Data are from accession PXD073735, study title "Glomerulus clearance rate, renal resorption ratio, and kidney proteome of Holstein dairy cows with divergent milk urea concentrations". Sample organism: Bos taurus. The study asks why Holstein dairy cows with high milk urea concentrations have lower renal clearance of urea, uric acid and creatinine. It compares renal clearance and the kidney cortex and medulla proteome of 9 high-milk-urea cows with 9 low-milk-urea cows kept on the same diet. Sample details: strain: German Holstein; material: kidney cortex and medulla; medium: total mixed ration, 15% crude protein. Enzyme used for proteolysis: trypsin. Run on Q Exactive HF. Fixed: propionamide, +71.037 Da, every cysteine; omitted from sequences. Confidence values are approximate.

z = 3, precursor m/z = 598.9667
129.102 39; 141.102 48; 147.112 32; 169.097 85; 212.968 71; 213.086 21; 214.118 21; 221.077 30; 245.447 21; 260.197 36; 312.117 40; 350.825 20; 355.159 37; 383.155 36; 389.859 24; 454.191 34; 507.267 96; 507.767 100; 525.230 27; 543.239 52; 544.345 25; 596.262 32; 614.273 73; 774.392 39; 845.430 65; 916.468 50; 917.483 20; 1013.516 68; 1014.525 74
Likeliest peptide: EEAAAAAPAPAADDQGVLK
ID confidence: 99%
Chemical formula: C76H123N21O29 | Calculated monoisotopic mass: 1793.8796 Da | Precursor mass error: -0.7 ppm | Matched intensity: 84% | Bond coverage: 9 of 18 | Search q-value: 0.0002 | Source protein: Metadherin (MTDH, A0A3Q1MQI0) | Order not shown by the fragments: E1-A6, P8-A9, Q15-V17
Fragment assignments:
  147.112 y1
  260.197 y2
  544.345 y5
  774.392 y7
  845.430 y8
  916.468 y9
  1013.516 y10
  507.267 y10++
  543.239 b6
  614.273 b7
  129.102 y1-H2O
  312.117 b3-H2O
  383.155 b4-H2O
  454.191 b5-H2O
  525.230 b6-H2O
  596.262 b7-H2O
  141.102 int(AP-CO)
  169.097 int(AP)
  214.118 int(AAA)
  355.159 int(PAAD)
  507.767 y10++ isotope
  1014.525 y10 isotope